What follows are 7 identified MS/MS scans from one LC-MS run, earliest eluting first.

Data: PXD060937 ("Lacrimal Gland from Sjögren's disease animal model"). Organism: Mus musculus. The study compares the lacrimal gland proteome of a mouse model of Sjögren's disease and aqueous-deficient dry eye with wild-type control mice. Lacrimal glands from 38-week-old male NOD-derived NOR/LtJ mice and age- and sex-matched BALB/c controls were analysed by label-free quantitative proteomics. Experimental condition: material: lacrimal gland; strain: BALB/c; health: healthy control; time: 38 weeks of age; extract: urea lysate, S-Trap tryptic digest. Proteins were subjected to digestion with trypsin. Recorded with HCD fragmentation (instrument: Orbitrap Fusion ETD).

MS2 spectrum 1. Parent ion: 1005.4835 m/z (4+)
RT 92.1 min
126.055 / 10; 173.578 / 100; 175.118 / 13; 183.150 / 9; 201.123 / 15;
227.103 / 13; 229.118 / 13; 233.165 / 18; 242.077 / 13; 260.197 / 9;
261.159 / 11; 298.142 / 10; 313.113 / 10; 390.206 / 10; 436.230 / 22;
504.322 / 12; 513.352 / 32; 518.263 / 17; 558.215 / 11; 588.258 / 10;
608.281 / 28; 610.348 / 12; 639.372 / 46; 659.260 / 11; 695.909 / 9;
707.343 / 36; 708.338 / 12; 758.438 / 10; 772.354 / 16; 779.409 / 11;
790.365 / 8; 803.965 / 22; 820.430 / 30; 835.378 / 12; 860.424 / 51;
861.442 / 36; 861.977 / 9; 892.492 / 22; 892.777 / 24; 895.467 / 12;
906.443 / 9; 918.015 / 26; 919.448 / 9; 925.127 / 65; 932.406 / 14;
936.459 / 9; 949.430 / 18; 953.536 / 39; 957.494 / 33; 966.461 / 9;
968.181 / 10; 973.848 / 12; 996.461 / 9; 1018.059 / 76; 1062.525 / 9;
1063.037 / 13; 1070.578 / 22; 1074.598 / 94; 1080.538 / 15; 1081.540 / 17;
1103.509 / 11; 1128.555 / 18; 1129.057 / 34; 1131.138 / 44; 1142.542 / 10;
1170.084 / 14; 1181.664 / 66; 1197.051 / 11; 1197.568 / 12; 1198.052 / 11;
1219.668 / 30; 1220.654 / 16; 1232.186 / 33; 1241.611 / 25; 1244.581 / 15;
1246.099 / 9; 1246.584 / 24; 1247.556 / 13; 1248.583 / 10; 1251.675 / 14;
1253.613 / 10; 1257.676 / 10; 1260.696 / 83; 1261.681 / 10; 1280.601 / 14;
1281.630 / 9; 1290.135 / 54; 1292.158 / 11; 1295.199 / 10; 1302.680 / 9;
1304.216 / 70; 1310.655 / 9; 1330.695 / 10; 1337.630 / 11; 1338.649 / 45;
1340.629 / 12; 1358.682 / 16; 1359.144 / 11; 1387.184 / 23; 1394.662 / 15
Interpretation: FIEWMQNPEAPPPPEPTWEEQQTSVLHLVGDNFR [0.99]
Elemental formula: C183H264N46O55S
Theoretical neutral mass: 4017.8996 Da
Residues whose order the peaks leave open: F1-I2, W4-Q6, P8-A10, P14-E15, P16-W18, E19-V25, G30-D31, N32-F33
Ions assigned:
* 925.127 = y24^3
* 1290.135 = y22^2
* 860.424 = y22^3
* 1338.649 = y23^2
* 707.343 = y6
* 1129.057 = y19^2 M+1
* 957.494 = y8
* 820.430 = y7
* 608.281 = y5
* 1241.611 = y21^2
* 892.777 = y23^3
* 1387.184 = y24^2
* 436.230 = y3
* 1070.578 = y9
* 949.430 = b7
* 1128.555 = y19^2
* 233.165 = a2
* 518.263 = PPPPE internal
* 932.406 = b7-17
* 175.118 = y1
* 708.338 = PPEPTW internal
* 835.378 = b6
* 261.159 = b2
* 298.142 = PEA internal
* 1253.613 = y32^3
* 390.206 = b3
* 1281.630 = y22-17^2
* 936.459 = y16^2

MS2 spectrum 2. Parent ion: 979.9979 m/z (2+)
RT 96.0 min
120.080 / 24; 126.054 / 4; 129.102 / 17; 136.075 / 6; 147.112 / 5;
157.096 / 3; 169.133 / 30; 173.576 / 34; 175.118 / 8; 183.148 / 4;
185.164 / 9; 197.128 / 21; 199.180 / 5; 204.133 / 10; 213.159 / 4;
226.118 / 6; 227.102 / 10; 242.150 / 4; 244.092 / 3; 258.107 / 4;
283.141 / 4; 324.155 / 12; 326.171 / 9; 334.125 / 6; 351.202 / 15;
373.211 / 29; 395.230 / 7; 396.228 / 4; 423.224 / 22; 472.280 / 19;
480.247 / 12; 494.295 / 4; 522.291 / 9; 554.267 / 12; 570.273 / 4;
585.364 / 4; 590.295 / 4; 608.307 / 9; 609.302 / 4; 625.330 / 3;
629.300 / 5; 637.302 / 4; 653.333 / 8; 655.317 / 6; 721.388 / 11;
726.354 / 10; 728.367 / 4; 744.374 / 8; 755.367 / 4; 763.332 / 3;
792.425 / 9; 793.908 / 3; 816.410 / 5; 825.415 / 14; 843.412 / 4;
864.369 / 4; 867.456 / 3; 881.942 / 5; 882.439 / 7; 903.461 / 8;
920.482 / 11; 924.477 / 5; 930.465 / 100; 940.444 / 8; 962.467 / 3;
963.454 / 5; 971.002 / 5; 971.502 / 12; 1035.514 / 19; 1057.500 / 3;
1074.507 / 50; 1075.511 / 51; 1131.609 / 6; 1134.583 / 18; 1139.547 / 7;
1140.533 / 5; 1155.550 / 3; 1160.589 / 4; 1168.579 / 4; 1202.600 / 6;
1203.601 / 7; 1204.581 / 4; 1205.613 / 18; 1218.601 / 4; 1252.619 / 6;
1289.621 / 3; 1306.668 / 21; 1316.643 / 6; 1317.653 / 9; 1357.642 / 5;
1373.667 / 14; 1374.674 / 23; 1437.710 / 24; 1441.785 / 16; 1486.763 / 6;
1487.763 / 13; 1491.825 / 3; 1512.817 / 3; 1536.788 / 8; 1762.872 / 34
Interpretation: VPPEVMTAVDQALQEFGK [0.99]
Elemental formula: C87H139N21O28S
Theoretical neutral mass: 1957.9819 Da
Residues whose order the peaks leave open: P3-E4
Ions assigned:
* 930.465 = y17^2
* 1762.872 = y16
* 169.133 = a2
* 1437.710 = y13
* 120.080 = imm F
* 423.224 = b4
* 1306.668 = y12
* 197.128 = b2
* 1035.514 = y9
* 1205.613 = y11
* 1134.583 = y10
* 129.102 = y1-18
* 351.202 = y3
* 825.415 = b8
* 971.502 = parent-17^2
* 480.247 = y4
* 324.155 = PPE internal
* 554.267 = PPEVM internal
* 920.482 = y8
* 721.388 = y6
* 204.133 = y2
* 227.102 = PE internal
* 522.291 = b5
* 608.307 = y5
* 326.171 = PEV internal
* 792.425 = y7
* 903.461 = y8-17
* 1536.788 = y14
* 653.333 = b6
* 882.439 = y16^2 M+1
* 395.230 = a4
* 655.317 = PPEVMT internal
* 881.942 = y16^2
* 971.002 = parent-18^2
* 924.477 = b9
* 147.112 = y1
* 629.300 = PEVMTA internal
* 494.295 = a5
* 258.107 = QE internal
* 590.295 = y5-18
* 242.150 = LQ internal
* 244.092 = DQ internal
* 1289.621 = y12-17

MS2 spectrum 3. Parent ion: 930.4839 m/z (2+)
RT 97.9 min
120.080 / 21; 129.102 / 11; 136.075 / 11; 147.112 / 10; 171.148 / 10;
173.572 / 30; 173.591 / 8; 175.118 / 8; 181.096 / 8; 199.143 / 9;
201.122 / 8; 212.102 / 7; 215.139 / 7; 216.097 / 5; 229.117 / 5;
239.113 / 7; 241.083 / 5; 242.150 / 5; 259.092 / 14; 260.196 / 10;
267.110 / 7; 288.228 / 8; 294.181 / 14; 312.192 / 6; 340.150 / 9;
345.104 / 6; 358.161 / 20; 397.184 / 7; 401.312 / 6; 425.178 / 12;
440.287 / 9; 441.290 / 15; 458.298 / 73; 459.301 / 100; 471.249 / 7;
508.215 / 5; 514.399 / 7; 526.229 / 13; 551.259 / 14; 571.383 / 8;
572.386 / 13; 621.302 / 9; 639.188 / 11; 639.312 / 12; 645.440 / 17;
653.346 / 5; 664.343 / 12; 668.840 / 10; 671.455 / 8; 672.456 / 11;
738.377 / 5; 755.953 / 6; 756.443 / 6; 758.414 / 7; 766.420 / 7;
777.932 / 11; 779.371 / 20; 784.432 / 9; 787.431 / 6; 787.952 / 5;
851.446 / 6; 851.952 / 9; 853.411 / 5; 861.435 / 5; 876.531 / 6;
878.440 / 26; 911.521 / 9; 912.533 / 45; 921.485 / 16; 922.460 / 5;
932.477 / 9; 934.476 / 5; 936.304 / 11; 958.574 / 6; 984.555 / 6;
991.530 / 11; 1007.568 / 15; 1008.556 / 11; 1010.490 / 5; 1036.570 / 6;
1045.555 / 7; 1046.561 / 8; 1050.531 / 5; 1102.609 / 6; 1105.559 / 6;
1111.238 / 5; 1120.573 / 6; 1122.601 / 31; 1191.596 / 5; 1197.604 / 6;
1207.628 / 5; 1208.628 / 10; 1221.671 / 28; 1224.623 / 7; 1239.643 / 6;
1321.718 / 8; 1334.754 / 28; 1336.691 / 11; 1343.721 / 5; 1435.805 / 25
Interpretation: SAEHTLVDMVQLLFTR [0.99]
Elemental formula: C82H134N22O25S
Theoretical neutral mass: 1858.9611 Da
Residues whose order the peaks leave open: S1-A2, E3-H4, V10-T15
Ions assigned:
* 1122.601 = y9
* 1221.671 = y10
* 1334.754 = y11
* 1435.805 = y12
* 120.080 = imm F
* 921.485 = parent-18^2
* 1007.568 = y8
* 526.229 = b5
* 425.178 = b4
* 639.312 = b6
* 777.932 = y13-18^2
* 621.302 = b6-18
* 851.952 = y14^2 M+1
* 175.118 = y1
* 397.184 = a4
* 876.531 = y7
* 851.446 = y14^2
* 1105.559 = y9-17
* 853.411 = b8
* 508.215 = b5-18
* 738.377 = b7

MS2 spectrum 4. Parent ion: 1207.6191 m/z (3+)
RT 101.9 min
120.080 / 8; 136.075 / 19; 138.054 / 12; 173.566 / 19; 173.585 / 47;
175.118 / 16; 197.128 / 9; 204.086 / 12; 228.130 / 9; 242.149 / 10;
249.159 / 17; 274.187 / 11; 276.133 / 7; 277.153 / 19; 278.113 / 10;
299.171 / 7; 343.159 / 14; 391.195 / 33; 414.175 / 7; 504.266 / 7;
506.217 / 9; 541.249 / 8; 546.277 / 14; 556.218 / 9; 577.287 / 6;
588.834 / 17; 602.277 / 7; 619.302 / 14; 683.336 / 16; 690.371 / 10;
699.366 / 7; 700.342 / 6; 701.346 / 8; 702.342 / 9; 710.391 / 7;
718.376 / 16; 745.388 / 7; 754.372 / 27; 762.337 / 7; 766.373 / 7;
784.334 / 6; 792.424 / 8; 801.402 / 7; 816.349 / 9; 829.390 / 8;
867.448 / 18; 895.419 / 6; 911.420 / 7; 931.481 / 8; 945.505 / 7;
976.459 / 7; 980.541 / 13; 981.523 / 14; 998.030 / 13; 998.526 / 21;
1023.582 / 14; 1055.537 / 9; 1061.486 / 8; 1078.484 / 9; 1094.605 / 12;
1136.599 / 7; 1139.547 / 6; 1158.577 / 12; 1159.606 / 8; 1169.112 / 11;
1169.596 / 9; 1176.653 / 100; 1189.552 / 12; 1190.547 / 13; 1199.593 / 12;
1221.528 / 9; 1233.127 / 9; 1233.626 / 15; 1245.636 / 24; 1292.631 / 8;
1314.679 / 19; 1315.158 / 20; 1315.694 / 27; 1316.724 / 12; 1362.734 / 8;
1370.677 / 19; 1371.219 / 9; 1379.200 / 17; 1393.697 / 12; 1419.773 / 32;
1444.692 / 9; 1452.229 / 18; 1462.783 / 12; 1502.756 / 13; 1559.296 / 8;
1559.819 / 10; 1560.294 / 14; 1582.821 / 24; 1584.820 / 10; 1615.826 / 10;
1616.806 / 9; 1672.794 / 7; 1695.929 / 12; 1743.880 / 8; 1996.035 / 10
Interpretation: LYNLDVFQYELNNPMALYGSVPVLLAHSFHR [0.99]
Elemental formula: C169H250N42O45S
Theoretical neutral mass: 3619.8286 Da
Residues whose order the peaks leave open: L1-Y2, F7-Q8, E10-N13, P14-A16, G19-V21, P22-V23, S28-H30
Ions assigned:
* 1176.653 = y10
* 391.195 = b3
* 1419.773 = y13
* 754.372 = y6
* 1582.821 = y14
* 998.526 = y18^2 M+1
* 136.075 = imm Y
* 277.153 = b2
* 1314.679 = y23^2
* 1452.229 = y25^2
* 867.448 = y7
* 249.159 = a2
* 588.834 = y10^2
* 175.118 = y1
* 683.336 = y5
* 718.376 = b6
* 1233.626 = y22^2 M+1
* 546.277 = y4
* 343.159 = NLD internal
* 619.302 = b5
* 980.541 = y8
* 998.030 = y18^2
* 1695.929 = y15
* 1615.826 = y28^2
* 278.113 = YN internal
* 197.128 = VP internal
* 1233.127 = y22^2
* 120.080 = imm F
* 1159.606 = y21-18^2
* 701.346 = b6-17
* 1559.296 = y27^2
* 276.133 = FQ internal
* 710.391 = y13^2
* 602.277 = b5-17
* 976.459 = b8-17
* 1139.547 = b9-17

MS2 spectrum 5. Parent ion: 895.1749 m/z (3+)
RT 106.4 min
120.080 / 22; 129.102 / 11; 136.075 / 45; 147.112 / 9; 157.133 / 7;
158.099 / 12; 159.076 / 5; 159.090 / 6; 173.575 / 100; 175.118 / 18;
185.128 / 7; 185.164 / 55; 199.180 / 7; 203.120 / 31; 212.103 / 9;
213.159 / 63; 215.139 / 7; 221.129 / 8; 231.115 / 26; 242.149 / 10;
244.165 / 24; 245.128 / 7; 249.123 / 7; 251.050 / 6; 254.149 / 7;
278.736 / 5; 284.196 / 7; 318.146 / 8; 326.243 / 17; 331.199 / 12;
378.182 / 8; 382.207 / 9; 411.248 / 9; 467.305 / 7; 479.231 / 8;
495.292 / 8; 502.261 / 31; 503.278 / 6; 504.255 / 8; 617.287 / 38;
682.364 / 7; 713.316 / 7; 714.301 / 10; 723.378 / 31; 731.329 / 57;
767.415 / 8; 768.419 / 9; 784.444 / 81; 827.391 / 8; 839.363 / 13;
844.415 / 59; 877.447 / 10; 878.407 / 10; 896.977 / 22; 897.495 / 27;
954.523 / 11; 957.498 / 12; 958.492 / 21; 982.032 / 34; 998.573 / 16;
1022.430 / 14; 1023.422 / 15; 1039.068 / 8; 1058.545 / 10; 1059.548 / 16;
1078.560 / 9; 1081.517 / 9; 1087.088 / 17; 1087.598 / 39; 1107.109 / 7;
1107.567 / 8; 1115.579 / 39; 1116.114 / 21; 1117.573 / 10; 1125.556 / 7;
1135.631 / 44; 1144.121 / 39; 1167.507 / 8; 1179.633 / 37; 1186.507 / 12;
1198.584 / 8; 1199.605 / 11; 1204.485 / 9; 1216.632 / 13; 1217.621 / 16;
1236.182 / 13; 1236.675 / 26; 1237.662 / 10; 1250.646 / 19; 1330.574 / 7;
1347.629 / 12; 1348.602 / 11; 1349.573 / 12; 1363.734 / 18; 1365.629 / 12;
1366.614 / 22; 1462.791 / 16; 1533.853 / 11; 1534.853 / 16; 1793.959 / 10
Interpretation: LVLAGGPLGIMQAVLDHTIPYLHVR [0.99]
Elemental formula: C124H203N33O31S
Theoretical neutral mass: 2682.5043 Da
Residues whose order the peaks leave open: L1-V2, P7-L8, G9-I10, M11-Q12, T18-I19, P20-L22, H23-V24
Ions assigned:
* 784.444 = y6
* 213.159 = b2
* 185.164 = a2
* 136.075 = imm Y
* 1135.631 = y9
* 1087.598 = y19^2 M+1
* 1144.121 = y21^2
* 1179.633 = y22^2
* 982.032 = y17^2
* 1236.675 = y23^2 M+1
* 896.977 = y15^2
* 1250.646 = y10
* 1363.734 = y11
* 175.118 = y1
* 326.243 = b3
* 1087.088 = y19^2
* 998.573 = y8
* 1462.791 = y12
* 1534.853 = y13 M+1
* 1236.182 = y23^2
* 1533.853 = y13
* 242.149 = LAG internal
* 411.248 = y3
* 212.103 = GGP internal
* 767.415 = y6-17
* 284.196 = VLA internal
* 1107.109 = y20-17^2

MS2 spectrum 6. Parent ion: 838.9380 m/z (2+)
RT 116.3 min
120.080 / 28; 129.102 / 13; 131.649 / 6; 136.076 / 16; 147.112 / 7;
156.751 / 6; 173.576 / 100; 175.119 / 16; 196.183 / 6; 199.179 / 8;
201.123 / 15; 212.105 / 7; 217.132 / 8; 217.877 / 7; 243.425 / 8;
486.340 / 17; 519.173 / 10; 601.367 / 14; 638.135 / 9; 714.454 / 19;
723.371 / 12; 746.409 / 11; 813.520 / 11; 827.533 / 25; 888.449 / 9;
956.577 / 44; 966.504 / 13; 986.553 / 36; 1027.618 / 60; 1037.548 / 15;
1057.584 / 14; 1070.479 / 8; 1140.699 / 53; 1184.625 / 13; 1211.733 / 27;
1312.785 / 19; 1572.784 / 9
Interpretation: SC[+45.9877]QTALAEILDVLVR [0.99]
Elemental formula: C71H125N19O23S2
Theoretical neutral mass: 1675.8637 Da
Residues whose order the peaks leave open: S1-Q3, V12-V14
Ions assigned:
* 1027.618 = y9
* 1140.699 = y10
* 956.577 = y8
* 1211.733 = y11
* 827.533 = y7
* 1312.785 = y12
* 714.454 = y6
* 486.340 = y4
* 175.119 = y1
* 601.367 = y5
* 519.173 = b5-18

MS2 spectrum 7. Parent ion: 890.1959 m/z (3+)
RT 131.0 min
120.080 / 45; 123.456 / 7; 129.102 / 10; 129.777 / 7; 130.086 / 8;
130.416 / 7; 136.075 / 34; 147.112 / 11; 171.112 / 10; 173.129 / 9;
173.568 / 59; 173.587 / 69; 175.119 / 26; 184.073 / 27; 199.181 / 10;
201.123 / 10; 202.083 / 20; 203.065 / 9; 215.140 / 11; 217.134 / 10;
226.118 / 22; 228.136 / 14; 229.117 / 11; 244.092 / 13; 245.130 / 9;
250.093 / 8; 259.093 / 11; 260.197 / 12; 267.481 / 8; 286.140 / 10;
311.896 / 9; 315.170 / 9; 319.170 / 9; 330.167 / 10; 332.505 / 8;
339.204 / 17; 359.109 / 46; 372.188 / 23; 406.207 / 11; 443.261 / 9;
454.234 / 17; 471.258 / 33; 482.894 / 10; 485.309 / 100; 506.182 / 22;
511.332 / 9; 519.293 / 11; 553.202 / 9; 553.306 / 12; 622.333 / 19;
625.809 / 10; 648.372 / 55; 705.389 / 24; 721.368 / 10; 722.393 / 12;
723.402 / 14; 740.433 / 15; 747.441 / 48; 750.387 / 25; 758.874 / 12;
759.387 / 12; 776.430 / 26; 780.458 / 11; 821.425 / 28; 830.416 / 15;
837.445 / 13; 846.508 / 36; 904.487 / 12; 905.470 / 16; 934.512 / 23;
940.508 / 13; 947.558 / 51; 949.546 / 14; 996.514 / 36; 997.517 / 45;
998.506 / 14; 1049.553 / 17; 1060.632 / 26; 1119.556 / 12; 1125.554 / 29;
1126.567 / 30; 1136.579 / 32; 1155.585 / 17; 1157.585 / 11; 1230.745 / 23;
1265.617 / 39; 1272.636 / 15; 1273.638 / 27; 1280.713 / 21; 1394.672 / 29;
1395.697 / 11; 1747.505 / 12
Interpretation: SNLGVVGLGGLISSLAGLLTVVYPQLK [0.99]
Elemental formula: C123H210N30O35
Theoretical neutral mass: 2667.5575 Da
Residues whose order the peaks leave open: S1-N2, V6-L8, G9-A16, G17-L18, P24-Q25
Ions assigned:
* 485.309 = y4
* 648.372 = y5
* 947.558 = y8
* 747.441 = y6
* 846.508 = y7
* 136.075 = imm Y
* 471.258 = b5
* 184.073 = b2-18
* 1060.632 = y9
* 1230.745 = y11
* 372.188 = b4
* 202.083 = b2
* 339.204 = PQL internal
* 454.234 = b5-17
* 740.433 = b8
* 723.402 = b8-17
* 949.546 = b11-18
* 228.136 = GLG internal
* 837.445 = b10-17
* 260.197 = y2
* 147.112 = y1
* 129.102 = y1-18
* 315.170 = b3
* 443.261 = a5
* 130.086 = y1-17